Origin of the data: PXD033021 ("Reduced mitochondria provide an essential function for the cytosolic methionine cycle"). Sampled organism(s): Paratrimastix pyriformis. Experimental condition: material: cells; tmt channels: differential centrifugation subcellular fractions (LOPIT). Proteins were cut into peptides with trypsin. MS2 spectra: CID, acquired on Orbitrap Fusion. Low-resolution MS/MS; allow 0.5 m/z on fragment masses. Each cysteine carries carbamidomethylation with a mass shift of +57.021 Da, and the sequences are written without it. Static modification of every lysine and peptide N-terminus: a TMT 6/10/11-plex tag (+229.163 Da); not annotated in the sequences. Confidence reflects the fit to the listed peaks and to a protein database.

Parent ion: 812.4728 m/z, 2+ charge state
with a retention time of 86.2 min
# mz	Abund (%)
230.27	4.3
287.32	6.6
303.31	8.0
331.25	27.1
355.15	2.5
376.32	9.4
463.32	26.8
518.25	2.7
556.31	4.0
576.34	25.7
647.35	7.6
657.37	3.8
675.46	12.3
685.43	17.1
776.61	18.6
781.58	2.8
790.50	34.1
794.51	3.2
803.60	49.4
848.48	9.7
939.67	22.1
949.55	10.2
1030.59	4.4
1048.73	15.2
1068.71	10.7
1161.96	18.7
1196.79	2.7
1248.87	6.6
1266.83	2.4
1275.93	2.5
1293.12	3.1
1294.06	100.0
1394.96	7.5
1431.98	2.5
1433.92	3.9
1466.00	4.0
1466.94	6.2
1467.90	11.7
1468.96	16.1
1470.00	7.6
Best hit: TPQEYTVISK (99%)
Calculated monoisotopic mass: 1622.9285 Da | Mass error: +1.6 ppm | Matched intensity: 54%
Ions assigned:
* 376.32 = y1
* 463.32 = y2
* 576.34 = y3
* 675.46 = y4
* 776.61 = y5
* 939.67 = y6
* 1068.71 = y7
* 1196.79 = y8
* 647.35 = y9(2+)
* 331.25 = b1
* 556.31 = b3
* 685.43 = b4
* 848.48 = b5
* 949.55 = b6
* 1048.73 = b7
* 1248.87 = b9
* 1030.59 = b7-H2O
* 303.31 = a1
* 803.60 = prec-H2O(2+)